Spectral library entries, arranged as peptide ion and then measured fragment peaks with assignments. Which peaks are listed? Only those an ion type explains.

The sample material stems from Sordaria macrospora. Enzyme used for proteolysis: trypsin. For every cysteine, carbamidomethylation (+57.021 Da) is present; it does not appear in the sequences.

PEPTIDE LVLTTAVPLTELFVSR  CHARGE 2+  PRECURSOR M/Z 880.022
175.119|2 <y1>
185.165|9 <a2>
213.160|16 <b2>
215.139|3 <internal-LT>
256.129|2 <internal-TTA-H2O>
272.162|2 <internal-TAV>
274.140|2 <internal-TTA>
296.197|2 <internal-VLT-H2O>
314.208|1 <internal-VLT>
326.245|2 <b3>
369.212|4 <internal-TAVP>
373.210|2 <internal-TTAV>
409.282|1 <b4-H2O>
510.328|3 <b5-H2O>
581.365|8 <b6-H2O>
599.376|5 <b6>
621.373|4 <y5>
680.435|3 <b7-H2O>
851.466|2 <y7>
964.539|1 <y8>
1061.602|100 <y9>
1160.661|19 <y10>
1231.700|12 <y11>
1332.751|4 <y12>
1433.800|3 <y13>
Chance of being right: 99%